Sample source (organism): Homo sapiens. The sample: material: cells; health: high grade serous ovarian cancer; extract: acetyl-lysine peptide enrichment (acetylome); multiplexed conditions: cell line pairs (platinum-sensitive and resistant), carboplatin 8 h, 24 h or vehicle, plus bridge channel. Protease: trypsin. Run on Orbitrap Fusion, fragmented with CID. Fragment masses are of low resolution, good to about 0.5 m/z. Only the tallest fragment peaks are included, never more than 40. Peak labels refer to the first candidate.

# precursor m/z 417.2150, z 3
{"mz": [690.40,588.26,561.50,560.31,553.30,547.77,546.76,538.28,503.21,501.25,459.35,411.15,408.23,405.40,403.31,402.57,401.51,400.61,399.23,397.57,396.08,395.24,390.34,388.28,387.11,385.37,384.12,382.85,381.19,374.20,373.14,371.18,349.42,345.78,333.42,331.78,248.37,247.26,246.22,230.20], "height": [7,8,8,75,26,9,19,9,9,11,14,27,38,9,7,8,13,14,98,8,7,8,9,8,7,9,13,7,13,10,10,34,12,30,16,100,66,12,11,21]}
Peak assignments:
333.42 → y3 +TGR
503.21 → y4 +K[Acetyl]
560.31 → y5 +G
349.42 → y6^2 +H
390.34 → b1 +[TMT6plex]-C[Carbamidomethyl]
553.30 → b2 +Y
690.40 → b3 +H
345.78 → b3^2
374.20 → b4^2 +G
459.35 → b5^2 +K[Acetyl]
538.28 → b7^2 +TG
561.50 → y5+i
Candidate: [TMT6plex]-C[Carbamidomethyl]YHGK[Acetyl]TGR
Certainty: very strong, 99%
Alternatives: -
Formula: C50[13C]4H85N16[15N]O15S
Monoisotopic mass: 1248.6236 Da
Mass error: -0.4 ppm
Bond coverage: 6 of 7
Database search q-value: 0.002
Protein: Large ribosomal subunit protein eL21 (RPL21, P46778)
Organism: Homo sapiens
Measured neutral mass: 1248.623 Da